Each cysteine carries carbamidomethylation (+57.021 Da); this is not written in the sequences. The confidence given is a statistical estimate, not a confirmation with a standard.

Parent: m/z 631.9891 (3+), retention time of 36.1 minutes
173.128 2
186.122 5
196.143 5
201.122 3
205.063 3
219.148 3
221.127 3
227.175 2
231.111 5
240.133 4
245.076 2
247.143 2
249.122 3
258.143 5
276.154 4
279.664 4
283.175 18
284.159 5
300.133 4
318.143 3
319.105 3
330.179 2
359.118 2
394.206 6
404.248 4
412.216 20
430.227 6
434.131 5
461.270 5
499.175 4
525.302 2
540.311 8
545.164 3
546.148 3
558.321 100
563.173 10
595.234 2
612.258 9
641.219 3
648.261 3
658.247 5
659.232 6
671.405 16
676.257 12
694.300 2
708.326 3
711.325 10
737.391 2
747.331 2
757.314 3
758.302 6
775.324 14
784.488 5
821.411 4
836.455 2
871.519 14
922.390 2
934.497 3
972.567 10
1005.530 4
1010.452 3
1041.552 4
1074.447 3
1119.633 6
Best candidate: M[+15.9949]GNDEIVFTSLIPGKEK (very high, 99%)
Modifications: oxidation on M1
Theoretical neutral mass: 1892.9554 Da
Precursor mass error: -5.2 ppm
Backbone bonds with an ion: 14 of 16
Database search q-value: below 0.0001
Protein match: DUF306 domain-containing protein (Fjoh_4623, A5FB06)
Position in protein: 55-71
Protein's organism: Flavobacterium johnsoniae
Observed mass: 1892.945 Da
Matched peaks: y2 = 276.154 | y3 = 404.248 | y4 = 461.270 | y5 = 558.321 | y5++ = 279.664 | y6 = 671.405 | y7 = 784.488 | y8 = 871.519 | y9 = 972.567 | y10 = 1119.633 | b2 = 205.063 | b3 = 319.105 | b4 = 434.131 | b5 = 563.173 | b6 = 676.257 | b7 = 775.324 | b8 = 922.390 | y2-H2O = 258.143 | y5-H2O = 540.311 | b5-CH4SO = 499.175 | b5-H2O = 545.164 | b5-NH3 = 546.148 | b6-CH4SO = 612.258 | b6-H2O = 658.247 | b6-NH3 = 659.232 | b7-CH4SO = 711.325 | b7-H2O = 757.314 | b7-NH3 = 758.302 | a6 = 648.261 | a7 = 747.331 | int. SL-CO = 173.128 | int. GK = 186.122 | int. SL = 201.122 | int. VF-CO = 219.148 | int. FT-CO = 221.127 | int. LI = 227.175 | int. FT-H2O = 231.111 | int. DE = 245.076 | int. VF = 247.143 | int. FT = 249.122 | int. PGK = 283.175 | int. NDE = 359.118 | int. PGKE = 412.216

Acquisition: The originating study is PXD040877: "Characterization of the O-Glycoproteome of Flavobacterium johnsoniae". The sample material stems from Flavobacterium johnsoniae UW101. Sample conditions: strain: UW101; material: soluble fraction; extract: SDS-PAGE gel bands, trypsin digest. Enzyme: trypsin. Mass spectrometer used: Orbitrap Fusion Lumos.